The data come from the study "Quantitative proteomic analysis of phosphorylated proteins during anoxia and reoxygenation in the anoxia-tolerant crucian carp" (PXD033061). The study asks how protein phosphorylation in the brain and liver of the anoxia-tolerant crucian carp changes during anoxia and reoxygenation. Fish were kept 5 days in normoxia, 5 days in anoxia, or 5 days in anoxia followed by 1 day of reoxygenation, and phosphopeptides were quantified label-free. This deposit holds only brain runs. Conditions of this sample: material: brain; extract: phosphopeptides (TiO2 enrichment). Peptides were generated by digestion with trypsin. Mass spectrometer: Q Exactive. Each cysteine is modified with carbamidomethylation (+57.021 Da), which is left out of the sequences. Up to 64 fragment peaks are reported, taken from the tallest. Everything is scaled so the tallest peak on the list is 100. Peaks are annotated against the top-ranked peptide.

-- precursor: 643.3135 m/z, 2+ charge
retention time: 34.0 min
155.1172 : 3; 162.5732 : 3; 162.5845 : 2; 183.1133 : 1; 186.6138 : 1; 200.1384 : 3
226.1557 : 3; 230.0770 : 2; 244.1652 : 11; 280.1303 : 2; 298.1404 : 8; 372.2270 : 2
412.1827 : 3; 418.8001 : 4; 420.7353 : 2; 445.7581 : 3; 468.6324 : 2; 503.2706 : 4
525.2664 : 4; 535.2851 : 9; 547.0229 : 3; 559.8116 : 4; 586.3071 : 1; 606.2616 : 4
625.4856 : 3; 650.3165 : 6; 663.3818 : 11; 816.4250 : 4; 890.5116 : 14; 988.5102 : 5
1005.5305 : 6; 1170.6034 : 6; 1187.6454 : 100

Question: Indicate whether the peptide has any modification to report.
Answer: Yes, the peptide is modified: phosphorylation on S1.

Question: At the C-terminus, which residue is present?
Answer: Lysine (K)

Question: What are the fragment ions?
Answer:
244.1652,y2
372.2270,y3
535.2851,y4
663.3818,y5
890.5116,y7
445.7581,y7^2+
1005.5305,y8
503.2706,y8^2+
559.8116,y9^2+
226.1557,y2-18
988.5102,y8-17
183.1133,b2-98
298.1404,b3-98
412.1827,b4-98
525.2664,b5-98
816.4250,b7-98

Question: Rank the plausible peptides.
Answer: S(+79.97)IDNIKYQPK
Probability: 0.99

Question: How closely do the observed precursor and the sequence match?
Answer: Error +0.7 ppm vs. calculated m/z 643.3130.

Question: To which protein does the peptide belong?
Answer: Microtubule-associated protein (LOC113053035, A0A6P6KM76, Carassius auratus), residues 1566 to 1575 (other genes whose proteins hold it: 1).

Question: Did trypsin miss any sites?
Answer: Uncut after K6; total 1.